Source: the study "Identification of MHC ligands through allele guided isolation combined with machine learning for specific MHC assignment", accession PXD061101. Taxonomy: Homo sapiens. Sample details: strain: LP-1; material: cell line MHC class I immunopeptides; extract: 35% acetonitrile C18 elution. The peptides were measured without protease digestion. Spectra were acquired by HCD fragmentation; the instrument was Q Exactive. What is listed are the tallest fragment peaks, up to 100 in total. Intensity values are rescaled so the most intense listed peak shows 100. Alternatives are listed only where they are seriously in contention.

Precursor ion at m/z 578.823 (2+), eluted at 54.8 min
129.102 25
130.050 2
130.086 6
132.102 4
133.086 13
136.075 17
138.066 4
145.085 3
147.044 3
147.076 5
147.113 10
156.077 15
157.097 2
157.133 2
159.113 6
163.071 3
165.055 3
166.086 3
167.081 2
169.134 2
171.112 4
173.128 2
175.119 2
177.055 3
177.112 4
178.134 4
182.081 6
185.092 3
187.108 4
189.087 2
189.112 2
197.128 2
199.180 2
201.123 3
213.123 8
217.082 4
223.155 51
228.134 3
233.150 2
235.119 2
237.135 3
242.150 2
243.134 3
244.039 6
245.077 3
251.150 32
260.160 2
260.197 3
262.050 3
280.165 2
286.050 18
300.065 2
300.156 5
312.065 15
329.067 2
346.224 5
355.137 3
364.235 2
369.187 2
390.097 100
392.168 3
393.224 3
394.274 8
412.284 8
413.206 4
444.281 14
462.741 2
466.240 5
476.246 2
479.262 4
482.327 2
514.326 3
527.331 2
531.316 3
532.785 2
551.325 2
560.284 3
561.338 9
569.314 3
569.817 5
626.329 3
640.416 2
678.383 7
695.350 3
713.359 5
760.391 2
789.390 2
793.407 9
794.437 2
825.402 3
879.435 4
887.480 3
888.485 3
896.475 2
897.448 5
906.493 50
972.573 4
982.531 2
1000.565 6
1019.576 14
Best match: HILDFSPSLK (prob. 99%)
Mods: none
Molecular formula: C54H85N13O15
Theoretical neutral mass: 1155.6288 Da
Explained intensity: 40%
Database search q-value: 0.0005
From protein: Kelch domain-containing protein 3 (KLHDC3, Q9BQ90)
Precursor neutral mass: 1155.631 Da
Fragment matches: {"y(1)-H2O": 129.10, "y(1)-NH3": 130.09, "y(1)": 147.11, "a(2)": 223.16, "b(2)": 251.15, "y(2)": 260.20, "b(3)-H2O": 346.22, "b(3)": 364.24, "y(4)": 444.28, "b(4)": 479.26, "y(5)": 531.32, "prec-H2O++": 569.82, "b(5)": 626.33, "y(6)": 678.38, "b(6)-H2O": 695.35, "b(6)": 713.36, "y(7)": 793.41, "b(8)-H2O": 879.44, "y(8)-H2O": 888.49, "b(8)": 897.45, "y(8)": 906.49, "y(9)": 1019.58}